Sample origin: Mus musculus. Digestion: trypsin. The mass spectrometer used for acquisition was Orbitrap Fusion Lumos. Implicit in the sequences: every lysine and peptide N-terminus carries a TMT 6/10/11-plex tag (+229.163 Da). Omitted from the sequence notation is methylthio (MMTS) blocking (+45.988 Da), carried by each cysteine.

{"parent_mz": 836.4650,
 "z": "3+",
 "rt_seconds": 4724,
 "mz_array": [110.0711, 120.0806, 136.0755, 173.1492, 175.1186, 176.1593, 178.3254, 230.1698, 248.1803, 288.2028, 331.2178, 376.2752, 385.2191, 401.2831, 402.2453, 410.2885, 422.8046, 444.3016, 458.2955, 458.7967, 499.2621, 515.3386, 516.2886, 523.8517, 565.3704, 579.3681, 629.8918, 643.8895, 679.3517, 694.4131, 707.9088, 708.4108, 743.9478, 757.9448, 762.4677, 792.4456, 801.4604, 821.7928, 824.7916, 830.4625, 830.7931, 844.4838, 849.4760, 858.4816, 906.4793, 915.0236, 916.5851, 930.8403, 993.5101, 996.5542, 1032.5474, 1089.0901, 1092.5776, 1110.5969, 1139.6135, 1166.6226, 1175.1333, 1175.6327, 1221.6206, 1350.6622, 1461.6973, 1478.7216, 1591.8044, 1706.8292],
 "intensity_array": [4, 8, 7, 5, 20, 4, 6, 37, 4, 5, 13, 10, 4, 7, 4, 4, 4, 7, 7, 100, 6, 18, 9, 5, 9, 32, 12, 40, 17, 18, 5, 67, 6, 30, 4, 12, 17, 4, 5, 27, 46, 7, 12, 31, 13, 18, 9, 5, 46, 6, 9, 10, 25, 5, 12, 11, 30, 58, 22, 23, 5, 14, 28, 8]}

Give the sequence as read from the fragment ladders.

Precursor: m/z 836.4650; charge: 3+; neutral mass: 2506.373 Da.

y series | from C-terminus | start H2O + H+ (19.018):
y1 175.1186: +156.1008 = R
y2 288.2028: +113.0842 = L/I
y3 402.2453: +114.0425 = N
y4 516.2886: +114.0433 = N
y5 679.3517: +163.0631 = Y
y7 906.4793: +227.1276 = a gap (could be A + R, or L/I + N, or Q + V, in either order)
y8 993.5101: +87.0308 = S
y9 1092.5776: +99.0675 = V
y10 1221.6206: +129.0430 = E
y11 1350.6622: +129.0416 = E
y12 1478.7216: +128.0594 = Q
y13 1591.8044: +113.0828 = L/I
y14 1706.8292: +115.0248 = D
From: last y ion; to: whole peptide (MH+); difference: 800.55 = a gap, left open

b ions, from the N-terminus, starting at a proton (1.007):
b1 331.2178: +330.2105 = T with the terminal +229.16
b2 444.3016: +113.0838 = L/I
b4 916.5851: +472.2835 = a gap (could be D + K(+229.16), in either order)

Joining the ladders at b 444.3016 and y 1706.8292: 357.26 = K(+229.16)

From these steps alone: TLKDLQEEVS(227.1276 Da)YNNLR. Each L may be isoleucine.

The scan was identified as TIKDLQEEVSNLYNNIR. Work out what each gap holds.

227.1276: NL, 227.127 by calculation
Peptide mass: 2506.380 Da (calculated).

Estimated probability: 99%
Peak assignments: 136.0755 = immonium Y, 175.1186 = y(1), 230.1698 = whole tag, 288.2028 = y(2), 331.2178 = b(1), 385.2191 = y(3)-NH3, 401.2831 = b(3)++, 402.2453 = y(3), 444.3016 = b(2), 458.7967 = b(4)++, 499.2621 = y(4)-NH3, 515.3386 = b(5)++, 516.2886 = y(4), 579.3681 = b(6)++, 643.8895 = b(7)++, 679.3517 = y(5), 708.4108 = b(8)++, 757.9448 = b(9)++, 801.4604 = b(10)++, 830.4625 = parent-H2O+++, 830.7931 = parent-NH3+++, 849.4760 = b(11)-H2O++, 858.4816 = b(11)++, 906.4793 = y(7), 915.0236 = b(12)++, 916.5851 = b(4), 993.5101 = y(8), 996.5542 = b(13)++, 1032.5474 = y(15)++, 1089.0901 = y(16)++, 1092.5776 = y(9), 1110.5969 = b(15)++, 1221.6206 = y(10), 1350.6622 = y(11), 1461.6973 = y(12)-NH3, 1478.7216 = y(12), 1591.8044 = y(13), 1706.8292 = y(14)